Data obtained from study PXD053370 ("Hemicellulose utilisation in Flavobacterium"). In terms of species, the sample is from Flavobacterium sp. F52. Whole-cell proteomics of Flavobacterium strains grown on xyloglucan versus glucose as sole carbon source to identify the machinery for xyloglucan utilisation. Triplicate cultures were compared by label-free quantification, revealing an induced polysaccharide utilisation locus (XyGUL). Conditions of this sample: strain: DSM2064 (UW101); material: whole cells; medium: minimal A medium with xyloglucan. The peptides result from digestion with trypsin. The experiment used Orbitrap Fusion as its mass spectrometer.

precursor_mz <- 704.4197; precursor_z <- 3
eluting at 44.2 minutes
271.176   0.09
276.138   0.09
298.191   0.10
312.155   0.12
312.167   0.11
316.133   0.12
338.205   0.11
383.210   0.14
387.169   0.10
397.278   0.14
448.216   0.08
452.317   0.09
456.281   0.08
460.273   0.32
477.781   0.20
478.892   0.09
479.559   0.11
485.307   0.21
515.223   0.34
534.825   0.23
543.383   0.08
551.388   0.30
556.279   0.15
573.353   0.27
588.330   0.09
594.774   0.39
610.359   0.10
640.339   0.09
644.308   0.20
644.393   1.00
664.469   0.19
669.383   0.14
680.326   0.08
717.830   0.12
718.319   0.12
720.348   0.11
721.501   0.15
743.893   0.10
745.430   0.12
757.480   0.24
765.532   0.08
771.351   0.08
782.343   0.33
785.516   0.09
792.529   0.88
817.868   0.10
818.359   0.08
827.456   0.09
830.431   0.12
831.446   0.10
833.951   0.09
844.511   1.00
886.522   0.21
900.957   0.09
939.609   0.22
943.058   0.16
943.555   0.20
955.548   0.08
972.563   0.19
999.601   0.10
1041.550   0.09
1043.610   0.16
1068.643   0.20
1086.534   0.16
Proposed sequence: KLPIVIGAFEAQSIAIALEK (prob. 99%)
Theoretical neutral mass: 2110.2402 Da
Share of listed intensity explained: 50%
Cleavages seen: 13 of 19
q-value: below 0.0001
Neutral mass: 2110.237 Da
Stretches of unproven order: K1-I4, A17-K20
Matched peaks:
452.317: b4+
460.273: y4+
477.781: y9-H2O++
534.825: b10++
551.388: b5+
573.353: y5+
644.393: y6+
664.469: b6+
669.383: b13-NH3++
721.501: b7+
757.480: y7+
792.529: b8+
844.511: y8+
939.609: b9+
955.548: y9-NH3+
972.563: y9+
1043.610: y10+
1068.643: b10+